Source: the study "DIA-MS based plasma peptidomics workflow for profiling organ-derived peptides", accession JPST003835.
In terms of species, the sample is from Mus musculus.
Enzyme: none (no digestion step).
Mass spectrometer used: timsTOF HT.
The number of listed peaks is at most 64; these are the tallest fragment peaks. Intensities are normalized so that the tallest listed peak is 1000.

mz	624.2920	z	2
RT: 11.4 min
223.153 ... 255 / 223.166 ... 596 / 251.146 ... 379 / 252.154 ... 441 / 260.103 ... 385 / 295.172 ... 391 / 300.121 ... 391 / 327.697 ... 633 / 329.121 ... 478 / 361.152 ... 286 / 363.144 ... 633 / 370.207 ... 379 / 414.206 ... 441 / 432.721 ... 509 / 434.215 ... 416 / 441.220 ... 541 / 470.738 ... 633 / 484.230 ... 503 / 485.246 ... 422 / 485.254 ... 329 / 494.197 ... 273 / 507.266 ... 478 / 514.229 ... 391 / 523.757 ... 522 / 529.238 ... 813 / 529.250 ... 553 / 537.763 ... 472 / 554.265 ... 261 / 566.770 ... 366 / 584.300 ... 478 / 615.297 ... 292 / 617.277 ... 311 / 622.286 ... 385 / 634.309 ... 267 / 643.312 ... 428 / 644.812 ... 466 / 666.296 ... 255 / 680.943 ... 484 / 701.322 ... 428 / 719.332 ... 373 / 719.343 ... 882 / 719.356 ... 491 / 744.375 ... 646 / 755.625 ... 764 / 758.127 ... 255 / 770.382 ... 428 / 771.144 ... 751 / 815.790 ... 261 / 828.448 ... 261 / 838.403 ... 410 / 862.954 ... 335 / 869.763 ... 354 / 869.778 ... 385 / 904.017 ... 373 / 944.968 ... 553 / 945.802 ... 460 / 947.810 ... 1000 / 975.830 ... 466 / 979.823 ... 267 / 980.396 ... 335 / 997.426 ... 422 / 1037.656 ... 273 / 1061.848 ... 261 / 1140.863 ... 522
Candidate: HLYDPKMQTD [98%]
Chemical formula: C54H82N14O18S
Mass error: +3.4 ppm
Backbone bonds with an ion: 5 of 9
Observed mass: 1246.569 Da
Peak identities:
a2 223.153
b2 251.146
b3 414.206
b7-H2O^2 434.215
y4 494.197
b4 529.238
y5 622.286
y6-H2O 701.322
y6 719.343
y8-NH3 980.396
y8 997.426